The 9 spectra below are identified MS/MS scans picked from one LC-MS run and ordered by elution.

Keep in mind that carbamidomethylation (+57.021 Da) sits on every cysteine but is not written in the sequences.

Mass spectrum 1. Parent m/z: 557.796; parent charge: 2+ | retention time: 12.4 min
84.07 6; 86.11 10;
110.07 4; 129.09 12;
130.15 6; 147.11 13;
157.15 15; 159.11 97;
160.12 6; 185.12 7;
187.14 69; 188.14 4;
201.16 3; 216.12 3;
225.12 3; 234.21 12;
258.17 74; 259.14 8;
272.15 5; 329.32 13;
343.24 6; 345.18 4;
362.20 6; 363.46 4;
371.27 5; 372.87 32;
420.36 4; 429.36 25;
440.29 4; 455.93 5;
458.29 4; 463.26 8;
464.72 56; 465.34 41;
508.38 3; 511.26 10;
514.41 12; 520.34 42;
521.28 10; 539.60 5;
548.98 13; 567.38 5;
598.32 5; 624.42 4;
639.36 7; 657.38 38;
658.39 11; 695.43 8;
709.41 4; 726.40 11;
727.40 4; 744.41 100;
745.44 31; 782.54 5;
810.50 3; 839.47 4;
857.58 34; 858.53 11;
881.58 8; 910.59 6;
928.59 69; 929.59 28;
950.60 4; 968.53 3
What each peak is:
86.11,immonium L/I
110.07,immonium H
129.09,y1-18
147.11,y1
159.11,a2
187.14,b2
216.12,y2-18
234.21,y2
258.17,b3
329.32,y7^2
343.24,a4
345.18,y4-17
362.20,y4
371.27,b4
372.87,y8^2
429.36,y9^2
440.29,b5-18
458.29,b5
463.26,y5
464.72,y10^2
514.41,y11^2
520.34,y6
521.28,y6 13C
548.98,p-18^2
567.38,a6
624.42,a7
639.36,y7-18
657.38,y7
658.39,y7 13C
726.40,y8-18
744.41,y8
745.44,y8 13C
782.54,a9
810.50,b9
839.47,y9-18
857.58,y9
858.53,y9 13C
881.58,b10
910.59,y10-18
928.59,y10
929.59,y10 13C
950.60,b11-18
968.53,b11
Call: SVAISHGTGASK
Estimated confidence: 99%
Share of listed intensity explained: 85% | Measured neutral mass: 1113.577 Da

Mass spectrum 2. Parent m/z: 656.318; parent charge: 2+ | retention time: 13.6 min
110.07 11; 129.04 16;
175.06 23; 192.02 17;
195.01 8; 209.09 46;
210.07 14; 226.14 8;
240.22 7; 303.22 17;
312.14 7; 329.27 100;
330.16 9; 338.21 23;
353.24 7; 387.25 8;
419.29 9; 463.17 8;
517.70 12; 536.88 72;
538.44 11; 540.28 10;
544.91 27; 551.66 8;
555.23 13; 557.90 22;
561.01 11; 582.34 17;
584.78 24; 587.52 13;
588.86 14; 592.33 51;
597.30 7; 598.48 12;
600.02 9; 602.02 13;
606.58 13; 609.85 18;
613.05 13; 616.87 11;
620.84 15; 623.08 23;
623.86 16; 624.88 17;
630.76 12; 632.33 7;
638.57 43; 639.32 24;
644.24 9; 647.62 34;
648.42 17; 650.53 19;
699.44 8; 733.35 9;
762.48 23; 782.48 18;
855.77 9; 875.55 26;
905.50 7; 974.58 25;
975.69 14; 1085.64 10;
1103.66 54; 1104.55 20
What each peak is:
110.07,immonium H
175.06,y1
209.09,b2
303.22,y2
329.27,y5-18^2
338.21,b3
419.29,b4-18
620.84,y10^2
647.62,p-18^2
733.35,b7-18
762.48,y6
875.55,y7
974.58,y8
975.69,y8 13C
1085.64,y9-18
1103.66,y9
1104.55,y9 13C
Call: AHEVLSNEEQR
Estimated confidence: 99%
Share of listed intensity explained: 38% | Measured neutral mass: 1310.621 Da

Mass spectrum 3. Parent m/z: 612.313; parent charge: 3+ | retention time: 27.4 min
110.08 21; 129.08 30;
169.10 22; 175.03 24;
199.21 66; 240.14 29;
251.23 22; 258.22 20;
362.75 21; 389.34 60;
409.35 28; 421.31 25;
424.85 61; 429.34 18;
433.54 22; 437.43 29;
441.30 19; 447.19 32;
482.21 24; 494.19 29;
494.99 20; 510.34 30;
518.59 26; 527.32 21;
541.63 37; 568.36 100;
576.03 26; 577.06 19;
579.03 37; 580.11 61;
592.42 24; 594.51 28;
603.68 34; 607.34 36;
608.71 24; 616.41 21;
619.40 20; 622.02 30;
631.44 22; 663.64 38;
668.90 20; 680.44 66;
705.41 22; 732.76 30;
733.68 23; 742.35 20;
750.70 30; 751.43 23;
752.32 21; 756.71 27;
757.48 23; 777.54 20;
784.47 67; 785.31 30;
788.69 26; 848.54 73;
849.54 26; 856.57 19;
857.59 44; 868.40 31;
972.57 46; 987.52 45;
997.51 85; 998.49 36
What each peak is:
110.08,immonium H
175.03,y1
389.34,b7^2
409.35,y3
424.85,y8^2
494.19,b9^2
510.34,y4
663.64,b13^2
680.44,y6 or b6
751.43,y7
777.54,b7
848.54,y8
849.54,y8 13C
987.52,b9
Call: KDHQGNPPLPAGLTM(ox)SR
Estimated confidence: 99%
Share of listed intensity explained: 26% | Measured neutral mass: 1833.917 Da

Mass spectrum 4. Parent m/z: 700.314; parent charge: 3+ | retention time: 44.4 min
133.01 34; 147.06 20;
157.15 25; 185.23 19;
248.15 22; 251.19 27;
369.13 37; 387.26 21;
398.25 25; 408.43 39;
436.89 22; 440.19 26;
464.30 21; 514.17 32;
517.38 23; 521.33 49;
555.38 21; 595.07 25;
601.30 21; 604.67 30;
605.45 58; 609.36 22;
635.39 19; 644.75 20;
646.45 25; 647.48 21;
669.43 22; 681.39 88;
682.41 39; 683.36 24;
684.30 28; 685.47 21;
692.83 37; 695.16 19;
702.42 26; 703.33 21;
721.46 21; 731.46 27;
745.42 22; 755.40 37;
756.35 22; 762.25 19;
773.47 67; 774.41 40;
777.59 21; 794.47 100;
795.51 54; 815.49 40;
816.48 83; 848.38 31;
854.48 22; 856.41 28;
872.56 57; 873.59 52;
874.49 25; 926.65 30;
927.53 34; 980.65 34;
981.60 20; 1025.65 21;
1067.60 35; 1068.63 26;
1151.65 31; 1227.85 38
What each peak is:
157.15,a2
185.23,b2
248.15,y2
387.26,b8^2
464.30,y4
521.33,y5
595.07,b12-18^2
601.30,b6
681.39,y6
682.41,y6 13C
684.30,b7-18
702.42,b7
745.42,a8
755.40,b8-18
756.35,b8-18 13C
773.47,b8
774.41,b8 13C
794.47,y7
795.51,y7 13C
854.48,b9-18
872.56,b9
926.65,b18^2
980.65,y9
981.60,y9 13C
1067.60,y10
1068.63,y10 13C
Call: SPAETDTAVCSSVICGSETK
Estimated confidence: 99%
Share of listed intensity explained: 46% | Measured neutral mass: 2097.920 Da

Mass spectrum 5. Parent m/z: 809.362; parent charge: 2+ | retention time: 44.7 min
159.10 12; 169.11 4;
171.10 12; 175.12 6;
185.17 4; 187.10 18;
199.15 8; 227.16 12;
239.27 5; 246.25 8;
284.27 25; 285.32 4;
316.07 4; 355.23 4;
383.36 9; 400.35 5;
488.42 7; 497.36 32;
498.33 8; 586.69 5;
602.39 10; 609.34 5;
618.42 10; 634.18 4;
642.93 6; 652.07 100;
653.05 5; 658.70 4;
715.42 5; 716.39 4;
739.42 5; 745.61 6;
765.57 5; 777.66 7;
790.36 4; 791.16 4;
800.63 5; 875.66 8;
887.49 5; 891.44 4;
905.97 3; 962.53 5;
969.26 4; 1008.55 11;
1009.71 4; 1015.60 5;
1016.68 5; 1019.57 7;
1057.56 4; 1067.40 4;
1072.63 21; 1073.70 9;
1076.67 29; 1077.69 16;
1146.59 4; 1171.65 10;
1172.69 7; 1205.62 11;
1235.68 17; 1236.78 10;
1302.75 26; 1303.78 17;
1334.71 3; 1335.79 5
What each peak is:
159.10,a2
169.11,b2-18
175.12,y1
187.10,b2
246.25,y2
316.07,b3
488.42,y4
602.39,y5
652.07,y12^2
800.63,p-18^2
875.66,y7
962.53,y8
1019.57,y9
1076.67,y10
1077.69,y10 13C
1205.62,y11
1302.75,y12
1303.78,y12 13C
Call: DAEPEGGSCLNEIAR
Estimated confidence: 99%
Share of listed intensity explained: 46% | Measured neutral mass: 1616.709 Da

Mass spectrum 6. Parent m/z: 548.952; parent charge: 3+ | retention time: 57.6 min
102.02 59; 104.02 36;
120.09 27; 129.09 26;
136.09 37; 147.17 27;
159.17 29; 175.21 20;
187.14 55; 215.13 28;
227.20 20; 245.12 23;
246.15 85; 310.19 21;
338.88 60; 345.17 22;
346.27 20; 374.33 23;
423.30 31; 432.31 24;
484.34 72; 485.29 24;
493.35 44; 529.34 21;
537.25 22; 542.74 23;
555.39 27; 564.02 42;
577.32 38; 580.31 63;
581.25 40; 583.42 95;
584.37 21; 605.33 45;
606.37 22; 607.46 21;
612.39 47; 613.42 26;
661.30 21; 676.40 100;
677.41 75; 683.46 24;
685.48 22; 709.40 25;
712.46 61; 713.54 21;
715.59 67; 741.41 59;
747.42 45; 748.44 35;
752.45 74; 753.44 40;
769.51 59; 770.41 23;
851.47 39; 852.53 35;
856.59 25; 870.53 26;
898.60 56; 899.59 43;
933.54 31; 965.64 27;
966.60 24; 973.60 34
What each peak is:
129.09,y1-18
147.17,y1
159.17,immonium W
338.88,y5^2
374.33,y6^2
432.31,y3
484.34,b4
555.39,a5
583.42,b5
584.37,b5 13C
676.40,y5
712.46,b6
713.54,b6 13C
747.42,y6
769.51,b7
770.41,b7 13C
898.60,b8
933.54,y8
Call: IRVDVEGEAPM(ox)VWK
Estimated confidence: 99%
Share of listed intensity explained: 32% | Measured neutral mass: 1643.834 Da

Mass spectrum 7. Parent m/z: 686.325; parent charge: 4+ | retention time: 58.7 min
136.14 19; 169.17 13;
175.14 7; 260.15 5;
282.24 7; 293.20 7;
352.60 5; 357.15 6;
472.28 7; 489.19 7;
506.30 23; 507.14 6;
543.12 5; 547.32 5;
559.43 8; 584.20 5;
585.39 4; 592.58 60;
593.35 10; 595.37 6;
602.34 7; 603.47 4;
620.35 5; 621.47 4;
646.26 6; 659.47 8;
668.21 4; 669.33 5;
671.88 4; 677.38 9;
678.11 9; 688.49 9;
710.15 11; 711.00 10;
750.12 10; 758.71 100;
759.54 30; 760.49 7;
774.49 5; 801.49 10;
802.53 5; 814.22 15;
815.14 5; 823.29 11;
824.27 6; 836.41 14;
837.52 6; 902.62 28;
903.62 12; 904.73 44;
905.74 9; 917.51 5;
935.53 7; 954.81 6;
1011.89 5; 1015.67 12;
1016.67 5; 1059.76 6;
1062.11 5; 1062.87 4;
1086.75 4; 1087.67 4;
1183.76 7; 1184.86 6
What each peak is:
136.14,immonium Y
175.14,y1
489.19,b5-18
506.30,y13^3
547.32,y4
602.34,b6-18
620.35,b6
646.26,y5
659.47,y11^2
710.15,y12^2
758.71,y13^2
774.49,y6
814.22,y14-18^2 or y14-17^2
823.29,y14^2
836.41,b8
837.52,b8 13C
904.73,y15^2
935.53,b9
1059.76,y9
1062.11,y18^2
Call: CGSTTITDVYEPTEEGLDKVKEDR
Estimated confidence: 99%
Share of listed intensity explained: 44% | Measured neutral mass: 2741.271 Da

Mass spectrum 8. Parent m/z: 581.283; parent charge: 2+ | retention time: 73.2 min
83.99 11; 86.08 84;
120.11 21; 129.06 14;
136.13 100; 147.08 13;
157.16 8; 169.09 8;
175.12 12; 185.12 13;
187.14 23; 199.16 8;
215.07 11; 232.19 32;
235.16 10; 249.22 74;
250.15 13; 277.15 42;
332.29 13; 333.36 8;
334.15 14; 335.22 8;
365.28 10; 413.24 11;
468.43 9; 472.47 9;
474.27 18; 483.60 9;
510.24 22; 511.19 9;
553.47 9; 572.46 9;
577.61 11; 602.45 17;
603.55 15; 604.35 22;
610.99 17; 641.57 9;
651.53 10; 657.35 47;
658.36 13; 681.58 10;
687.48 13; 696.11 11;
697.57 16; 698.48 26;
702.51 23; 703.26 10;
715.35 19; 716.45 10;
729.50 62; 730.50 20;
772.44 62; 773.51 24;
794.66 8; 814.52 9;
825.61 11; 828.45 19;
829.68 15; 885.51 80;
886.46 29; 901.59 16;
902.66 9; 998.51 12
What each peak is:
86.08,immonium L/I
120.11,immonium F
157.16,y1-18
175.12,y1
232.19,y2
249.22,a2
277.15,b2
510.24,y4
511.19,y4 13C
572.46,p-18^2
657.35,y5
658.36,y5 13C
772.44,y6
773.51,y6 13C
885.51,y7
886.46,y7 13C
998.51,y8
Call: YLIDFYDGR
Estimated confidence: 99%
Share of listed intensity explained: 44% | Measured neutral mass: 1160.551 Da

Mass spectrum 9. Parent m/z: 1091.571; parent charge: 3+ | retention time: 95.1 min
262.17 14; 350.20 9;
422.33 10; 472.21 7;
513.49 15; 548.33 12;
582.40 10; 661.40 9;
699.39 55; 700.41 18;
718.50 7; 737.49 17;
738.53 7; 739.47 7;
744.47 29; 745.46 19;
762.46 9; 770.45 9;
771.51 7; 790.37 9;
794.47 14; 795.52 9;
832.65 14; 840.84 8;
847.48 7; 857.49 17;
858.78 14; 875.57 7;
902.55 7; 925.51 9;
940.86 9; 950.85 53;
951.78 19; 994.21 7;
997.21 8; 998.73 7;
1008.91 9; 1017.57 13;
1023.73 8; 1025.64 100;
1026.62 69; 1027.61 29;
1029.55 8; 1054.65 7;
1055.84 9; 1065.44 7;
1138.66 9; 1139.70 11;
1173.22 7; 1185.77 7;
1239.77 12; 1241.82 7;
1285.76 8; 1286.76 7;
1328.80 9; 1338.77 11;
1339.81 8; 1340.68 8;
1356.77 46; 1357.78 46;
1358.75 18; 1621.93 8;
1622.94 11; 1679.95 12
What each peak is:
262.17,y2
350.20,y6^2
513.49,y10^2
582.40,b5-17
699.39,y6
700.41,y6 13C
770.45,y7
857.49,y8
950.85,y19^2
1017.57,b20^2
1025.64,y10
1026.62,y10 13C
1138.66,y11
1173.22,b23^2
1239.77,y12
1285.76,b12-17
1286.76,b12-17 13C
1328.80,y27-18^2
1356.77,b13-17
1357.78,b13-17 13C
Call: QIEDLLHPSPATAPPAGPQLTLPASAPPQDSR
Estimated confidence: 90%
Share of listed intensity explained: 53% | Measured neutral mass: 3271.691 Da

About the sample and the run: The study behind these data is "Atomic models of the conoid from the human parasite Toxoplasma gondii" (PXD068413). Sample organism: Toxoplasma gondii. Cryo-EM structures of the Toxoplasma gondii conoid complexes were determined and conoid proteins identified. Proteomics of isolated conoid preparations (gel-separated, pooled sections) supported protein identification; a single run is deposited. Digestion was done with trypsin. Note that the instrument was Orbitrap Eclipse. Fragments were measured at unit resolution, so match them within 0.5 m/z.